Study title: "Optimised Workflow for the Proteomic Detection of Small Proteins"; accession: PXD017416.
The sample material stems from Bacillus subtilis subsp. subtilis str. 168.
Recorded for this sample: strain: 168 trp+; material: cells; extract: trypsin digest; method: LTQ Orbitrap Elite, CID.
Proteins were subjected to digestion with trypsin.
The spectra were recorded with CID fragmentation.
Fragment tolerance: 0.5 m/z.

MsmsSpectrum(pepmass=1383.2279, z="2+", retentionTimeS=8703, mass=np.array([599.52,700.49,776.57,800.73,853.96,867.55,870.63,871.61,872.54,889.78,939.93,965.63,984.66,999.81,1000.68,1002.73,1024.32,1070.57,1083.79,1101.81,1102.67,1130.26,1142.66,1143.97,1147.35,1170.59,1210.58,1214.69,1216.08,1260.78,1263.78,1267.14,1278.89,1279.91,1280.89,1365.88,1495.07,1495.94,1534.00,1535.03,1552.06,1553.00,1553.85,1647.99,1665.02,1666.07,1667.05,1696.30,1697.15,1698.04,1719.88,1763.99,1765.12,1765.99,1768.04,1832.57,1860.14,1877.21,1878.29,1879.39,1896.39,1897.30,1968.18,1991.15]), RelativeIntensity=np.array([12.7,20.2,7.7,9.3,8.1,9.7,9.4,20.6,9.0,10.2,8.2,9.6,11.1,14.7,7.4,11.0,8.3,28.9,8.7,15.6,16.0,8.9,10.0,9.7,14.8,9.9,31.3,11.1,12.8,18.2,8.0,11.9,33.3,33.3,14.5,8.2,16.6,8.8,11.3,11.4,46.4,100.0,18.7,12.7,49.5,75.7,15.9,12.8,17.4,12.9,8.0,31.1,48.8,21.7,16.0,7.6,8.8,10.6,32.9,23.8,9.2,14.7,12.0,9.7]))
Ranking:
1. YAIGGQEGLLVLGTDHAAEAVTGFFTK - good
Precursor mass error: +12.3 ppm
Matched intensity: 42%
Backbone bonds with an ion: 13 of 26
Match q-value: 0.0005
Source protein: NH(3)-dependent NAD(+) synthetase (nadE, P08164)
Species: Bacillus subtilis
Precursor neutral mass: 2764.441 Da
Termini: one end was not made by the enzyme
Stretches of unproven order: Y1-E7, T14-D15, H16-A17, A20-V21, G23-K27
Ions assigned: 599.52 [y5]; 700.49 [y6]; 870.63 [y8]; 999.81 [y9]; 1070.57 [y10]; 1278.89 [y12]; 1495.07 [y14]; 1552.06 [y15]; 1665.02 [y16]; 1763.99 [y17]; 1877.21 [y18]; 1024.32 [y20²⁺]; 776.57 [b8]; 889.78 [b9]; 1002.73 [b10]; 1101.81 [b11]; 1214.69 [b12]; 1260.78 [y12-H2O]; 1534.00 [y15-H2O]; 1647.99 [y16-NH3]; 1860.14 [y18-NH3]; 871.61 [b9-H2O]; 984.66 [b10-H2O]; 1083.79 [b11-H2O]; 1000.68 [y9 M+1]; 1279.91 [y12 M+1]; 1495.94 [y14 M+1]; 1535.03 [y15-H2O M+1]